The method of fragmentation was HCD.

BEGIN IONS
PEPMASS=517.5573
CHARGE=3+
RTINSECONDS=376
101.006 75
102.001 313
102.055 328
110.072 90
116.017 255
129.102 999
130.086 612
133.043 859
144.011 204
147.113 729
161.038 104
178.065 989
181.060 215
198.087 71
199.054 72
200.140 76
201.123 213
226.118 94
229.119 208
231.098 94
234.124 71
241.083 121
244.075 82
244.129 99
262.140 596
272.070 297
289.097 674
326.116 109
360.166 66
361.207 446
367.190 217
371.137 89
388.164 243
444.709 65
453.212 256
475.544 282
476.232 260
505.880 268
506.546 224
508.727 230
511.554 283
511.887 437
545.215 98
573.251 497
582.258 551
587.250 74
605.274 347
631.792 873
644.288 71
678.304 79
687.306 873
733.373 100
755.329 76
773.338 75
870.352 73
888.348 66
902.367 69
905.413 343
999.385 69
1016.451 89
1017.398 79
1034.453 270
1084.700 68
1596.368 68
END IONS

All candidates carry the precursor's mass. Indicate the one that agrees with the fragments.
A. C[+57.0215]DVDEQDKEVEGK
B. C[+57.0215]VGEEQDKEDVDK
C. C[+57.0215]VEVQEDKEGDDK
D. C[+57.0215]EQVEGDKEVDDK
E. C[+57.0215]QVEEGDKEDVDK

E; C[+57.0215]QVEEGDKEDVDK. Number of matched b and y ions: 1 for A, 7 for B, 2 for C, 9 for D and 14 for E.

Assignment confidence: 90%
What each peak is:
m/z 102.055: imm. E
m/z 129.102: y1-H2O
m/z 130.086: y1-NH3
m/z 133.043: a1
m/z 147.113: y1
m/z 201.123: int(VE-CO)
m/z 229.119: int(VE)
m/z 244.129: y2-H2O
m/z 262.140: y2
m/z 272.070: b2-NH3
m/z 289.097: b2
m/z 360.166: a3
m/z 361.207: y3
m/z 367.190: y6^2
m/z 371.137: b3-NH3
m/z 388.164: b3
m/z 453.212: y8^2
m/z 476.232: y4
m/z 508.727: y9-H2O^2
m/z 511.554: precursor-H2O^3
m/z 511.887: precursor-NH3^3
m/z 573.251: y10-H2O^2
m/z 582.258: y10^2
m/z 605.274: y5
m/z 631.792: y11^2
m/z 687.306: y12-NH3^2
m/z 733.373: y6
m/z 905.413: y8
m/z 1016.451: y9-H2O
m/z 1034.453: y9